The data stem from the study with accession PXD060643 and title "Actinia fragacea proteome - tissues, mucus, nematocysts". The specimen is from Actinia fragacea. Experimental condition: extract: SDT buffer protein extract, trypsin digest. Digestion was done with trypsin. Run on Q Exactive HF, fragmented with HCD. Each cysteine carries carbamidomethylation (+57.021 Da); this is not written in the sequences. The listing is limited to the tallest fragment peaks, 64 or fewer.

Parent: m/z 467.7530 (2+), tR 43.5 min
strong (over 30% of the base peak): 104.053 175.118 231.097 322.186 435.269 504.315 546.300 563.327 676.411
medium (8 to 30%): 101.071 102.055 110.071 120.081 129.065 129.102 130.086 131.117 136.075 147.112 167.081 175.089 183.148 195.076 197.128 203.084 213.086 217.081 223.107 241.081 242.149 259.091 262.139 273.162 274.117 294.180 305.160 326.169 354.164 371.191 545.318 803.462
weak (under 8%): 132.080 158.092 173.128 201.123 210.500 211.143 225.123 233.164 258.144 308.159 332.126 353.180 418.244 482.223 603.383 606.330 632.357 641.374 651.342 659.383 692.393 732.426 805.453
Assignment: EELQLFR
Probability: 99%
Mods: none; Chemical formula: C42H67N11O13; Theoretical neutral mass: 933.4920 Da; Error: -0.6 ppm; Explained intensity: 62%; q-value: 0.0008; Source protein: vesicle-fusing ATPase (LOC116302752, A0A6P8IMB3); Observed mass: 933.491 Da; Termini: one end was not made by the enzyme; Stretches of unproven order: none
Explained peaks:
- 101.071: imm(Q)
- 102.055: a(1)
- 120.081: imm(F)
- 158.092: y(1)-17
- 175.118: y(1)
- 231.097: a(2)
- 241.081: b(2)-18
- 242.149: int LQ
- 259.091: b(2)
- 305.160: y(2)-17
- 322.186: y(2)
- 353.180: int ELQ-18
- 354.164: b(3)-18
- 371.191: int ELQ
- 418.244: y(3)-17
- 435.269: y(3)
- 482.223: b(4)-18
- 545.318: y(4)-18
- 546.300: y(4)-17
- 563.327: y(4)
- 659.383: y(5)-17
- 676.411: y(5)
- 805.453: y(6)